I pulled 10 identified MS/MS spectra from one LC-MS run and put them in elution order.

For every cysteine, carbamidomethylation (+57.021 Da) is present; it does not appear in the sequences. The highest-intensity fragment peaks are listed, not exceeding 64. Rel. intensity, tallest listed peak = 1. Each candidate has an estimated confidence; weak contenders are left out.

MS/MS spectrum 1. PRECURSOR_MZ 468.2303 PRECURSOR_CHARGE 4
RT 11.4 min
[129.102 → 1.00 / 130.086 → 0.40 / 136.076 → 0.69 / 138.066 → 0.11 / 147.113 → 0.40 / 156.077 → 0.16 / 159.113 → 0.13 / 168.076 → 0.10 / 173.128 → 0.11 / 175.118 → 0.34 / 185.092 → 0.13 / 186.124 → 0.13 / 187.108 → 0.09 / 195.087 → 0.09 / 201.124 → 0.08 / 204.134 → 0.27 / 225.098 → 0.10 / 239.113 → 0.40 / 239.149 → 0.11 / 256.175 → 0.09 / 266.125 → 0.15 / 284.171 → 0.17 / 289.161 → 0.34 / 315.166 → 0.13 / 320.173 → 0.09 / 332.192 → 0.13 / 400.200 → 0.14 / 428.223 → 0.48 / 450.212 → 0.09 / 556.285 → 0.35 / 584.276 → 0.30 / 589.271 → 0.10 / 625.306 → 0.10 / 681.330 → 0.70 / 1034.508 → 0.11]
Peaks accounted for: 147.11 y1+, 204.13 y2+, 332.19 y3+, 584.28 y5+, 681.33 y6+, 239.11 b2+, 129.10 y1-H2O+, 130.09 y1-NH3+, 186.12 y2-H2O+, 187.11 y2-NH3+, 315.17 y3-NH3+, 625.31 y11-NH3++, 320.17 b3-H2O+, 1034.51 b9-H2O+, 173.13 internal TV-CO, 201.12 internal TV, 225.10 internal HS, 266.13 internal HQ, 400.20 internal YVH, 136.08 Y immonium
Proposed peptide: HTVEHSVYVHPDHQGK, 90%
Chemical formula: C82H120N26O25
Protein's organism: Escherichia coli
Observed mass: 1868.892 Da
Residues the ladder does not order: H1-T2, V3-H10, D12-H13

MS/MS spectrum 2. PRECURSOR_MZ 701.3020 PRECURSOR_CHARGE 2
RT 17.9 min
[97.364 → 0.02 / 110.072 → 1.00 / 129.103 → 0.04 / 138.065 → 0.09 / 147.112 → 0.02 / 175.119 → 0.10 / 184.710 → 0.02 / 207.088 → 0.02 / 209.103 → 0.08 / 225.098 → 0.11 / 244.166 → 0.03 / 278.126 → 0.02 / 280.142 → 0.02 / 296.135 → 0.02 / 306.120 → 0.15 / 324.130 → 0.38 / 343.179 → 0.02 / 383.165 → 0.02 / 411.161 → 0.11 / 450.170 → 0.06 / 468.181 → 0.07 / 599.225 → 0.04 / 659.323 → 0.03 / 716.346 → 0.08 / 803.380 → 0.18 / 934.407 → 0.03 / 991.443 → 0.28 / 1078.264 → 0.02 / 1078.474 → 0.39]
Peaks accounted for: 175.12 y1+, 659.32 y6+, 716.35 y7+, 803.38 y8+, 934.41 y9+, 991.44 y10+, 1078.47 y11+, 324.13 b3+, 411.16 b4+, 468.18 b5+, 599.23 b6+, 306.12 b3-H2O+, 450.17 b5-H2O+, 296.14 a3+, 383.17 a4+, 207.09 internal HS-H2O, 209.10 internal AH, 225.10 internal HS, 110.07 H immonium
Proposed peptide: DAHSGMSGPNAAMR, 99%
Chemical formula: C54H88N20O20S2
Protein's organism: Escherichia coli
Observed mass: 1400.589 Da
Residues the ladder does not order: D1-H3, P9-M13

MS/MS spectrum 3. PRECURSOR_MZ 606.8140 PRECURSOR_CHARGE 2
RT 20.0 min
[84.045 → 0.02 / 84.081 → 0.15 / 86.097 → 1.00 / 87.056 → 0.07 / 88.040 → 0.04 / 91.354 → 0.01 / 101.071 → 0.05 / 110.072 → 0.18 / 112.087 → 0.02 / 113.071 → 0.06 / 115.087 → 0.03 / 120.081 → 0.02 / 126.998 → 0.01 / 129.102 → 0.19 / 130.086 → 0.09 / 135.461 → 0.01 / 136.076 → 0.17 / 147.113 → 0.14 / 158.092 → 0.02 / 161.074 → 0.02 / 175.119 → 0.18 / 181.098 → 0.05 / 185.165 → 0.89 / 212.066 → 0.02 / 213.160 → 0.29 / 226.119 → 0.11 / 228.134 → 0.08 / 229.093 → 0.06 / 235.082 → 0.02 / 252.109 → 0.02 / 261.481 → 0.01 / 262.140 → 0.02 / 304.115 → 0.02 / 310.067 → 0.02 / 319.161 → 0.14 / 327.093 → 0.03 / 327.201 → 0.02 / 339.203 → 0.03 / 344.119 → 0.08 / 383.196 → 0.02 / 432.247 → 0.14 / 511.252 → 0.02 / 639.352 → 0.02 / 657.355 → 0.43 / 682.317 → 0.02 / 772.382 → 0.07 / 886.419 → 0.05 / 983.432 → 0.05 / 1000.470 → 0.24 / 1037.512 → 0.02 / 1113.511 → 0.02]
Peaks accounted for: 147.11 y1+, 262.14 y2+, 319.16 y3+, 432.25 y4+, 657.36 y6+, 772.38 y7+, 886.42 y8+, 1000.47 y9+, 213.16 b2+, 327.20 b3+, 129.10 y1-H2O+, 130.09 y1-NH3+, 639.35 y6-H2O+, 983.43 y9-NH3+, 185.17 a2+, 226.12 internal PQ, 228.13 internal IN, 229.09 internal NN, 339.20 internal PQI, 344.12 internal NND, 511.25 internal PQIGD, 84.05 Q-NH3 immonium, 84.08 K-NH3 immonium, 86.10 L/I immonium, 87.06 N immonium, 88.04 D immonium, 101.07 Q immonium
Proposed peptide: VINNDPQIGDK, 99%
Chemical formula: C51H85N15O19
Protein's organism: Escherichia coli
Observed mass: 1211.613 Da
Residues the ladder does not order: V1-I2, P6-Q7

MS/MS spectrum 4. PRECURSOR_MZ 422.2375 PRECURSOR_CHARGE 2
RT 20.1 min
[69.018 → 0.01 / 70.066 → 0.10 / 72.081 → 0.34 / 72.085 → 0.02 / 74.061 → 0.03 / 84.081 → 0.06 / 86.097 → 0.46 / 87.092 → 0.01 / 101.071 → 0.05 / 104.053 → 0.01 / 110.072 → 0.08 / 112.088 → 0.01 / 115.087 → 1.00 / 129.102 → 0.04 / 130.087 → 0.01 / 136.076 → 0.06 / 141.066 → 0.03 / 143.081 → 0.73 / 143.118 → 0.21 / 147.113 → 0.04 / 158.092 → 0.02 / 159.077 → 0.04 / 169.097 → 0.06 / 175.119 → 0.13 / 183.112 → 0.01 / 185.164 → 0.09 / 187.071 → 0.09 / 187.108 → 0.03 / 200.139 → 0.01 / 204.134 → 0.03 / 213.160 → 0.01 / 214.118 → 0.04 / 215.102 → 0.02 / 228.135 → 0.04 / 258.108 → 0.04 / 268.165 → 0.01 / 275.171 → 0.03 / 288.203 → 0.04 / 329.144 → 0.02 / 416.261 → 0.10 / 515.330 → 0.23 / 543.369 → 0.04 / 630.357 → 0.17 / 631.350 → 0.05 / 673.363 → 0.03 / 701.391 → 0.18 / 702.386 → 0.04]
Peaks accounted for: 175.12 y1+, 288.20 y2+, 416.26 y3+, 515.33 y4+, 630.36 y5+, 701.39 y6+, 143.08 b2+, 214.12 b3+, 329.14 b4+, 158.09 y1-NH3+, 115.09 a2+, 159.08 internal AD-CO, 187.07 internal AD, 187.11 internal DV-CO, 200.14 internal VQ-CO, 215.10 internal DV, 228.14 internal VQ, 258.11 internal AAD, 72.08 V immonium, 86.10 L/I immonium, 101.07 Q immonium, 112.09 R-NH3 immonium
Proposed peptide: AAADVQLR, 99%
Chemical formula: C35H62N12O12
Protein's organism: Escherichia coli
Observed mass: 842.460 Da
Residues the ladder does not order: none

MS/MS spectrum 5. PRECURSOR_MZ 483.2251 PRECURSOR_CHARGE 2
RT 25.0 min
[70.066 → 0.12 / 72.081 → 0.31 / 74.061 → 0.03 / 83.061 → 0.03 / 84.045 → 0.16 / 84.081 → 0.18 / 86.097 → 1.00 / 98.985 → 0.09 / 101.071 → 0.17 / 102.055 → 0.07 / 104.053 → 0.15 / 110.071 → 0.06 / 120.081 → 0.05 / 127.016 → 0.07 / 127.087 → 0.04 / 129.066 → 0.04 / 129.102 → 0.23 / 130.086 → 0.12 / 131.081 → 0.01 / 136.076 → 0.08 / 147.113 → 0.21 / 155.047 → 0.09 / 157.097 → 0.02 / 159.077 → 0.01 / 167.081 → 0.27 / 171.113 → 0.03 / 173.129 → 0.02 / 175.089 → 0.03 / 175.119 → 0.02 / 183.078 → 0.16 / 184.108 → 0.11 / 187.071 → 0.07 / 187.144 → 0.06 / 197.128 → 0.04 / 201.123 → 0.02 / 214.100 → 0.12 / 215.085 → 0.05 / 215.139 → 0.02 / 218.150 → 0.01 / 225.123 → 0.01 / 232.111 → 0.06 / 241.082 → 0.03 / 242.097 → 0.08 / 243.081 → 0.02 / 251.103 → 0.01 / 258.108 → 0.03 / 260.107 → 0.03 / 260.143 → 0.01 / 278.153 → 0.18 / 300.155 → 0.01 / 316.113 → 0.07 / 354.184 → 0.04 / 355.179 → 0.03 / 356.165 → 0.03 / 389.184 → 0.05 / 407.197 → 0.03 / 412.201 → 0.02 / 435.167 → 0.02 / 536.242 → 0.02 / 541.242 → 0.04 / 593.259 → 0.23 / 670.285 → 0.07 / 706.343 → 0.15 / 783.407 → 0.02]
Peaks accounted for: 147.11 y1+, 278.15 y2+, 407.20 y3+, 536.24 y4+, 593.26 y5+, 706.34 y6+, 260.11 b2+, 129.10 y1-H2O+, 130.09 y1-NH3+, 260.14 y2-H2O+, 389.18 y3-H2O+, 242.10 b2-H2O+, 243.08 b2-NH3+, 355.18 b3-H2O+, 356.17 b3-NH3+, 412.20 b4-H2O+, 541.24 b5-H2O+, 670.29 b6-H2O+, 101.07 a1+, 232.11 a2+, 159.08 internal GE-CO, 171.11 internal LG, 187.07 internal GE, 300.16 internal LGE, 316.11 internal GEE, 84.05 E-H2O immonium, 84.08 K-NH3 immonium, 86.10 L/I immonium, 102.06 E immonium, 104.05 M immonium
Proposed peptide: QMLGEEMK, 99%
Chemical formula: C39H68N10O14S2
Protein's organism: Escherichia coli
Observed mass: 964.436 Da
Residues the ladder does not order: Q1-M2

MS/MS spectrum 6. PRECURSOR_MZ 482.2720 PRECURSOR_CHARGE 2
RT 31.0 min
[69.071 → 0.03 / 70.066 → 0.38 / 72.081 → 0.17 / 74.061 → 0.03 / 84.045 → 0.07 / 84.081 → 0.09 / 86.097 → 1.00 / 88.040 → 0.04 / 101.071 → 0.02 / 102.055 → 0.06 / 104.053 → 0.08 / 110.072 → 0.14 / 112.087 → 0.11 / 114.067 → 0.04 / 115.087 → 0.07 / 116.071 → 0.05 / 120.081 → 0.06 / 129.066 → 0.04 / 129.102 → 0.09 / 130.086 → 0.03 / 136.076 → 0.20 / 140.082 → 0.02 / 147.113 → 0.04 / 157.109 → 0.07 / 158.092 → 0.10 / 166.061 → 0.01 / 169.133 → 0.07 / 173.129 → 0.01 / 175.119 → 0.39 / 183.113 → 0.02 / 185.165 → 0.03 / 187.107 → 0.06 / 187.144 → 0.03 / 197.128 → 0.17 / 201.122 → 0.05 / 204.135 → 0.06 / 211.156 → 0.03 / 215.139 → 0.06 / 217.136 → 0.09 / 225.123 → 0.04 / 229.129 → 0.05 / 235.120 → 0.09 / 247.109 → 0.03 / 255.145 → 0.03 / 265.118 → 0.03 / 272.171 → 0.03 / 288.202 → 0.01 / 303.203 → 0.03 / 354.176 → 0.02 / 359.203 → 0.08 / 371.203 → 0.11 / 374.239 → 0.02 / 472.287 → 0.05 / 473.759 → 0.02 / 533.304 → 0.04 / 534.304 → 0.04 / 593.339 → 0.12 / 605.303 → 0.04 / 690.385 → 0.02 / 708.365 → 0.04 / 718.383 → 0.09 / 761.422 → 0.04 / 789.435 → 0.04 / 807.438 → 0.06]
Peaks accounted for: 175.12 y1+, 593.34 y5+, 708.37 y6+, 807.44 y7+, 371.20 b3+, 605.30 b5+, 718.38 b6+, 789.44 b7+, 157.11 y1-H2O+, 158.09 y1-NH3+, 229.13 y2-NH3+, 354.18 b3-NH3+, 473.76 p-NH3++, 173.13 internal SL-CO, 183.11 internal SL-H2O, 201.12 internal SL, 72.08 V immonium, 86.10 L/I immonium, 88.04 D immonium, 112.09 R-NH3 immonium, 120.08 F immonium
Proposed peptide: RVDFSLAR, 99%
Chemical formula: C42H70N14O12
Protein's organism: Escherichia coli
Observed mass: 962.529 Da
Residues the ladder does not order: F4-S5

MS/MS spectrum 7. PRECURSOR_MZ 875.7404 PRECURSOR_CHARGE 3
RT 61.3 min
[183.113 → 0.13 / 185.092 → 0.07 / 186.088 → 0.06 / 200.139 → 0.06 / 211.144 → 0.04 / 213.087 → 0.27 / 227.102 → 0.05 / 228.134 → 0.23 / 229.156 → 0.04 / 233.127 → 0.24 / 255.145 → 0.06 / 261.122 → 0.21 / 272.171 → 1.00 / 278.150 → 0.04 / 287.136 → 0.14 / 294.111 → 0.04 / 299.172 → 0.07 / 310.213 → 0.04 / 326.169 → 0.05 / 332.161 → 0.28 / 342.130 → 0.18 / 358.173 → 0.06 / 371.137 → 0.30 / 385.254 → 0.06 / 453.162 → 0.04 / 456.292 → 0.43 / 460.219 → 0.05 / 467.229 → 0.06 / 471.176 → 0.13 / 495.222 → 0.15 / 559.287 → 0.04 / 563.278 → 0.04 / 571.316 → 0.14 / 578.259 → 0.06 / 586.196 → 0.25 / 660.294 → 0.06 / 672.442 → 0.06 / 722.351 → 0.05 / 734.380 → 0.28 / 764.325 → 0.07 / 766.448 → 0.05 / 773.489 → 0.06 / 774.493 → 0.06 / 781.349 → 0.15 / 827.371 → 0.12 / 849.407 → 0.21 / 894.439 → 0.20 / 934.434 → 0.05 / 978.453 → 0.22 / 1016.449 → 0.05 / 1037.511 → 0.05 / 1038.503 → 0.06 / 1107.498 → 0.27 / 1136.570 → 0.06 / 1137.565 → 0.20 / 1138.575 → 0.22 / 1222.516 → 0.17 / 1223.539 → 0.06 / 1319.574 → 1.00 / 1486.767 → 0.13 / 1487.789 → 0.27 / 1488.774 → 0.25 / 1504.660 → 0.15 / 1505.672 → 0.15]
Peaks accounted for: 272.17 y2+, 385.25 y3+, 456.29 y4+, 571.32 y5+, 734.38 y6+, 849.41 y7+, 978.45 y8+, 1107.50 y9+, 1222.52 y10+, 1319.57 y11+, 660.29 y11++, 1504.66 y13+, 228.13 b3+, 559.29 b6+, 722.35 b7+, 894.44 b9+, 255.15 y2-NH3+, 200.14 a3+, 185.09 internal PD-CO, 186.09 internal AN, 211.14 internal IP, 213.09 internal PD, 233.13 internal PY-CO, 261.12 internal PY, 287.14 internal TAN, 299.17 internal ANL, 332.16 internal PYA, 342.13 internal PDE, 495.22 internal PYAY, 586.20 internal PDEED, 1505.67 y13+ isotope
Proposed peptide: GAVPYAYTANLGQPDEEDYDAIPR, 99%
Chemical formula: C116H169N29O41
Protein's organism: Escherichia coli
Observed mass: 2624.199 Da
Residues the ladder does not order: G1-V3, P4-A6, T8-A9, N10-L11, G12-Q13, P23-R24

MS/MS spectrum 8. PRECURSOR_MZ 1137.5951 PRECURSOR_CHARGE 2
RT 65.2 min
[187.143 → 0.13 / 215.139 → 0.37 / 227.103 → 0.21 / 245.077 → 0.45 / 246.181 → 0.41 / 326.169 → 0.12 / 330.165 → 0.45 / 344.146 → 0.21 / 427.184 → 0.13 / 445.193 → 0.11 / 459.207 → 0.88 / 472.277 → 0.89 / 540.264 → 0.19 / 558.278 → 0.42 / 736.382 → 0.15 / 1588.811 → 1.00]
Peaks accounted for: 246.18 y2+, 472.28 y4+, 736.38 y6+, 1588.81 y14+, 215.14 b2+, 330.17 b3+, 459.21 b4+, 558.28 b5+, 540.26 b5-H2O+, 187.14 a2+, 227.10 internal PE, 245.08 internal DE, 326.17 internal PEV, 344.15 internal DEV
Proposed peptide: TLDEVKPEIAELAETYPEVK, 90%
Chemical formula: C102H164N22O36
Protein's organism: Escherichia coli
Observed mass: 2273.176 Da
Residues the ladder does not order: T1-L2, P7-E14, T15-Y16, P17-E18, V19-K20

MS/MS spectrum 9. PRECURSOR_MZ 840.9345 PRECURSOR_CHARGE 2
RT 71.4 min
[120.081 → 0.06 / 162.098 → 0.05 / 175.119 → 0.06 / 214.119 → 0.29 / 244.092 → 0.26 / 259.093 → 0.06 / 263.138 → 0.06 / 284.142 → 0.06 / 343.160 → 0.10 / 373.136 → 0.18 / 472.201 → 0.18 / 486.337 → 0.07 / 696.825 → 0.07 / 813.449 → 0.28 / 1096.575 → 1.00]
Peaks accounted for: 175.12 y1+, 486.34 y4+, 813.45 y7+, 1096.58 y9+, 214.12 b2+, 343.16 b3+, 472.20 b4+, 244.09 internal NE, 259.09 internal EE, 373.14 internal NEE
Proposed peptide: VNEELPWPDDLVVR, 99%
Chemical formula: C76H117N19O24
Protein's organism: Escherichia coli
Observed mass: 1679.854 Da
Residues the ladder does not order: V1-N2, P6-W7, P8-D10, L11-V13

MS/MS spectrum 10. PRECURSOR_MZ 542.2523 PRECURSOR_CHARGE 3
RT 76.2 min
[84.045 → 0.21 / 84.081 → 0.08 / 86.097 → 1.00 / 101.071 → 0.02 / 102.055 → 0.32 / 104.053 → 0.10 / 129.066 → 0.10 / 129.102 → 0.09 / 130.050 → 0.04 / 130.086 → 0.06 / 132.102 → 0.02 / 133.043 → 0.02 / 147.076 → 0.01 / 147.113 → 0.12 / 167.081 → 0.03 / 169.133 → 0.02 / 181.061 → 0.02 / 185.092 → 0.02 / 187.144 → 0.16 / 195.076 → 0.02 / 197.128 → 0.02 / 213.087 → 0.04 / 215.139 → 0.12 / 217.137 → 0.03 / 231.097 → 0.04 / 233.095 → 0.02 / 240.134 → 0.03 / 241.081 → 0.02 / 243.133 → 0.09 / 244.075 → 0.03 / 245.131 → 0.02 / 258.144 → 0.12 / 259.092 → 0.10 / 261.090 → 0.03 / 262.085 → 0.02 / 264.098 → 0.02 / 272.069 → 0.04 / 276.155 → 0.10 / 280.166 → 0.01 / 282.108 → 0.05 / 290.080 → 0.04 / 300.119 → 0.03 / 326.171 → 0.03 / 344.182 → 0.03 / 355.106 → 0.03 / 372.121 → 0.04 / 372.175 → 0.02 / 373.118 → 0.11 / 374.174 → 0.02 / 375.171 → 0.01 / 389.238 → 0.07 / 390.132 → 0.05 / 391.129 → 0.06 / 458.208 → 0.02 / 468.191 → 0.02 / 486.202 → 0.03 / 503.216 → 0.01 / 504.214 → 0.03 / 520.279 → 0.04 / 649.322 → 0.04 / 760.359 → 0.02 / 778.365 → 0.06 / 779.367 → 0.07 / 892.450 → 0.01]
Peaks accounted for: 147.11 y1+, 276.16 y2+, 389.24 y3+, 520.28 y4+, 649.32 y5+, 778.37 y6+, 290.08 b2+, 391.13 b3+, 504.21 b4+, 129.10 y1-H2O+, 130.09 y1-NH3+, 258.14 y2-H2O+, 760.36 y6-H2O+, 272.07 b2-H2O+, 373.12 b3-H2O+, 486.20 b4-H2O+, 102.06 a1+, 262.09 a2+, 187.14 internal TL-CO, 197.13 internal TL-H2O, 213.09 internal ET-H2O, 215.14 internal TL, 217.14 internal ML-CO, 231.10 internal ET, 233.10 internal EM-CO, 241.08 internal EE-H2O, 243.13 internal LE, 245.13 internal ML, 259.09 internal EE, 261.09 internal EM, 326.17 internal TLE-H2O, 344.18 internal TLE, 372.12 internal EEM-H2O, 372.18 internal LEE, 374.17 internal EML, 375.17 internal CTL, 390.13 internal EEM, 503.22 internal LEEM, 84.05 E-H2O immonium, 84.08 K-NH3 immonium, 86.10 L/I immonium, 104.05 M immonium, 133.04 C(cam) immonium
Proposed peptide: ECTLETLEEMLEK, 99%
Chemical formula: C67H113N15O27S2
Protein's organism: Escherichia coli
Observed mass: 1623.735 Da
Residues the ladder does not order: E1-C2, E5-L7

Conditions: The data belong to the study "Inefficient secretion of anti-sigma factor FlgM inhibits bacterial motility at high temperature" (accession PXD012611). Sample organism: Escherichia coli. Conditions of this sample: run type: fraction series; material: cells; pool: peptides of all growth temperatures (37°C and 42°C); extract: high pH reversed-phase peptide fraction. Digested with trypsin. The data come from Q Exactive.